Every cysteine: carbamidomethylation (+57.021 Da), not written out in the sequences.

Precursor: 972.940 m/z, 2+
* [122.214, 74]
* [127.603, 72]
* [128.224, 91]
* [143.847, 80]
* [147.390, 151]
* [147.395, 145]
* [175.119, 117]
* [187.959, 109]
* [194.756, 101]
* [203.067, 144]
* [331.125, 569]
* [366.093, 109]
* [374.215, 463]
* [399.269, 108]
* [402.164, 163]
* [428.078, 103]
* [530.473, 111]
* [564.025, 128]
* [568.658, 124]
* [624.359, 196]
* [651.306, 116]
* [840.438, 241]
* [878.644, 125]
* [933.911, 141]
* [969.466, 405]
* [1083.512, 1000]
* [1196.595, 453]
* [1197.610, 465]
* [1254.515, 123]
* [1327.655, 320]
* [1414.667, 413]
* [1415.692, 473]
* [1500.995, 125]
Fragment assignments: [(175.12, "y1"), (374.22, "y3"), (624.36, "y5"), (840.44, "y7"), (969.47, "y8"), (1083.51, "y9"), (1196.60, "y10"), (1327.66, "y11"), (1414.67, "y12"), (203.07, "b2"), (331.13, "b3"), (402.16, "b4")]
Call: SDQAESMLNESEHIAQR
Reliability: almost certain, 99%
Modified residues: none
Cleavages seen: 12 of 16
Neutral mass: 1943.865 Da

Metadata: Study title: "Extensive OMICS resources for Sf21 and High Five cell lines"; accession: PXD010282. The study covers Spodoptera frugiperda and Trichoplusia ni. The sample: strain: High Five; material: cells; extract: tryptic peptides, high pH reversed-phase prefractionated; method: MaxQuant Andromeda peak list, HCD FTMS. Protease used: trypsin. Charge deconvolution was applied to those fragments whose charge was readable.